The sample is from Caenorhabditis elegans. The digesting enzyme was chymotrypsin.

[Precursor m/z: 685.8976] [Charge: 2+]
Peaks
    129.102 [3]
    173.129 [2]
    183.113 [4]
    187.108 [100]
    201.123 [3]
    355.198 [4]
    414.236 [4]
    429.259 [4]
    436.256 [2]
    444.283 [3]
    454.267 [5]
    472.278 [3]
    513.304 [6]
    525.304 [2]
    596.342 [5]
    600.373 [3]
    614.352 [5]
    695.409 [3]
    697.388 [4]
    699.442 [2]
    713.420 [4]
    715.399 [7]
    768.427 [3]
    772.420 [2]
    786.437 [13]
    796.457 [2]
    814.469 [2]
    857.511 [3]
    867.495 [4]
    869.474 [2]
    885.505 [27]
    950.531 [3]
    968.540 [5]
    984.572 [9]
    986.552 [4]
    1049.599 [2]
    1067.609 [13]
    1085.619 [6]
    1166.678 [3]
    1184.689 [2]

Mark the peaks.
mz,ion
187.11,y2 +PA
472.28,b5
600.37,b6 +K
715.40,b7 +D
786.44,b8 +A
885.51,b9 +V
984.57,b10 +V
1085.62,b11 +T
1184.69,b12 +V
355.20,b4-H2O
454.27,b5-H2O
697.39,b7-H2O
768.43,b8-H2O
867.50,b9-H2O
1067.61,b11-H2O
1166.68,b12-H2O
444.28,a5
857.51,a9
173.13,internal-TV-CO
183.11,internal-TV-H2O
201.12,internal-TV
414.24,internal-VKDA

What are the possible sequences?
LGTTVKDAVVTVPA [99%]

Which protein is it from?
Heat shock protein hsp-1 (hsp-1, P09446), residues 136 to 149.

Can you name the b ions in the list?
b5, b6, b7, b8, b9, b10, b11 and b12.

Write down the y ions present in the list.
y2.